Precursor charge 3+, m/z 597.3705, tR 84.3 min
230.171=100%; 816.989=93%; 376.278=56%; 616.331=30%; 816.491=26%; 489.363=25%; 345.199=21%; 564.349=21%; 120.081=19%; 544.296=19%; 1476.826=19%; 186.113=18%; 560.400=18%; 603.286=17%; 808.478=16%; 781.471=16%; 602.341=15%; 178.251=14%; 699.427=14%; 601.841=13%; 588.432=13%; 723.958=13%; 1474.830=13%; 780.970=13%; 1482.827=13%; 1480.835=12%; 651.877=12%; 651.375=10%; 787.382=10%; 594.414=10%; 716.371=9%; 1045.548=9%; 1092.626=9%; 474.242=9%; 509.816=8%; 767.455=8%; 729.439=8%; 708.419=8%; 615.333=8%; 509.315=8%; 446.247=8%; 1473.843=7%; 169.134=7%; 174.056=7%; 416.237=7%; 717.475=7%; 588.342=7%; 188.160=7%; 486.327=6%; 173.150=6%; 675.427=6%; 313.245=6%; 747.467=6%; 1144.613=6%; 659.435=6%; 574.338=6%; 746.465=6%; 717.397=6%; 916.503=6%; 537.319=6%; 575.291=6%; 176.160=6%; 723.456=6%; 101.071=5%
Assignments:
y1 +K[TMT6plex] 376.278
y2 +L 489.363
y3 +V 588.432
y4 +E 717.475
y6++ +LK[TMT6plex] 594.414
y8++ +EE 723.456
b1 +[TMT6plex]-D 345.199
b2 +E 474.242
b3 +E 603.286
b4 +L 716.371
b5++ +K[TMT6plex] 537.319
b6++ +E 601.841
b7++ +V 651.375
a2 446.247
a3 575.291
internal-EELK[TMT6plex] 729.439
whole tag 230.171
b6++ iso1 602.341
b7++ iso1 651.877
Leading candidate: [TMT6plex]-DEELK[TMT6plex]EVLK[TMT6plex]
Probability: 0.99
Mods: a TMT 6/10/11-plex tag on the N-terminus, a TMT 6/10/11-plex tag on K5 and a TMT 6/10/11-plex tag on K9
Theoretical neutral mass: 1789.0806 Da
Error: +5.1 ppm
Cleavages seen: 8 of 8
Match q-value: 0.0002
Source protein: Methyl-accepting chemotaxis sensory transducer (Dhaf_4040, B8FT34)
Taxon: Desulfitobacterium hafniense
Observed mass: 1789.090 Da
Residues the ladder does not order: none

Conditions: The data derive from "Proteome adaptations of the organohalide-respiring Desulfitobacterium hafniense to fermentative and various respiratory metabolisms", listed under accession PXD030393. The biological material was derived from Desulfitobacterium hafniense DCB-2. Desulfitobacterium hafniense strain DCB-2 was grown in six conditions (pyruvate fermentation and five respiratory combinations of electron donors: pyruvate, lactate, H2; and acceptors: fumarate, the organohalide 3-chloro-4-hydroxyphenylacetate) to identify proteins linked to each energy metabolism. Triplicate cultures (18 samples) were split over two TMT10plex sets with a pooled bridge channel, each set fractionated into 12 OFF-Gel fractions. Conditions of this sample: strain: DCB-2; material: cells; extract: OFF-Gel peptide fraction; fraction: 02. The enzyme used for digestion was trypsin. MS2 spectra: HCD, acquired on Orbitrap Fusion Lumos.